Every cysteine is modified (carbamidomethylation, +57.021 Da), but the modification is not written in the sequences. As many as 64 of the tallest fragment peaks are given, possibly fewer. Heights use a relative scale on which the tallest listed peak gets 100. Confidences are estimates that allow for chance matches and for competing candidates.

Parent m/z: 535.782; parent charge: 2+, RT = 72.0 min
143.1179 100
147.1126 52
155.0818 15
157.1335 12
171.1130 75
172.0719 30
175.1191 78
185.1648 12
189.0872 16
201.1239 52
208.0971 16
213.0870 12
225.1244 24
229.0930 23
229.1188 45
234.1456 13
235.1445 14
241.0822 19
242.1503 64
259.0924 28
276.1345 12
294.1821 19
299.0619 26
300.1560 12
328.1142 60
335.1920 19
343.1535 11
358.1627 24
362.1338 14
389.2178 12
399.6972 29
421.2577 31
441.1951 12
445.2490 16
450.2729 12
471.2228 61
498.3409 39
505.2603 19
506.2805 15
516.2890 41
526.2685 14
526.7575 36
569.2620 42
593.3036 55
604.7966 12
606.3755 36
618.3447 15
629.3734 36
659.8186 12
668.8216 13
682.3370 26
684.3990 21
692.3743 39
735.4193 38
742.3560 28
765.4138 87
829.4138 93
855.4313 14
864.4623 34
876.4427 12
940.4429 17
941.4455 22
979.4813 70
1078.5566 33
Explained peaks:
m/z 147.1126: y1 +K
m/z 335.1920: y3 +ST
m/z 569.2620: y5 +SM[Oxidation]
m/z 682.3370: y6 +L
m/z 829.4138: y7 +F
m/z 242.1503: b2 +IQ
m/z 389.2178: b3 +F
m/z 505.2603: y5-CH4SO
m/z 618.3447: y6-CH4SO
m/z 765.4138: y7-CH4SO
m/z 940.4429: y8-NH3
m/z 225.1244: b2-NH3
Top hit: IQFLSM[Oxidation]STK
Certainty: 99%
Alternatives: none found
Mods: oxidation on M6 | Calculated monoisotopic mass: 1069.5478 Da | Explained intensity: 24% | Bonds covered: 5 of 8 | Measured neutral mass: 1069.549 Da

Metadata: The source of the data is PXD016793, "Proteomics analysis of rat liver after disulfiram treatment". The sample comes from Rattus norvegicus. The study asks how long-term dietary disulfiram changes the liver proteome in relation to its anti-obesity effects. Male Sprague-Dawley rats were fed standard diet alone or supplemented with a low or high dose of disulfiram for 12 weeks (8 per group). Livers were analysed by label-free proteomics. The sample: strain: Sprague-Dawley; material: liver; treatment: none (standard diet alone); dose: 0 mg/kg body weight; medium: standard diet; time: 12 weeks. The peptides result from digestion with trypsin. Mass spectrometer: Q Exactive. Fragmentation method: HCD.